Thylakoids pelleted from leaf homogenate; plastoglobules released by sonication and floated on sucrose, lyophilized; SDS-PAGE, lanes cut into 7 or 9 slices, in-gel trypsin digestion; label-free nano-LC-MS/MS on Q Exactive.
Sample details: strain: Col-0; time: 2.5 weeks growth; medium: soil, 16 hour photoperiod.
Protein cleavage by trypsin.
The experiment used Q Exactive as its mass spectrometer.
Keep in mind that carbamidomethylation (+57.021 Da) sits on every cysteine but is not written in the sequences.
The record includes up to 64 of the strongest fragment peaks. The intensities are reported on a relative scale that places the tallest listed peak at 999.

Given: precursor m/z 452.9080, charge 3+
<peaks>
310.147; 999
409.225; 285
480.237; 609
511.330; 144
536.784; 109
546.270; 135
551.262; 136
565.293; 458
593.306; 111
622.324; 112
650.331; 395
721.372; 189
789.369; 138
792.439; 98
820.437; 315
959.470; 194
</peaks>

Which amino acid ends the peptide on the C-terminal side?
H, that is, histidine.

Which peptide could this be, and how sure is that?
#1 NIGLGLDQHVPGH (near certain)

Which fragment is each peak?
310.147 = y3, 480.237 = y9(2+), 565.293 = y11(2+), 409.225 = y4, 959.470 = y9, 789.369 = y7, 546.270 = y5, 536.784 = y10(2+)

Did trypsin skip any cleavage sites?
Missed cleavages: none.

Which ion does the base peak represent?
m/z 310.147: y3, the last 3 residues (PGH), charge 1+.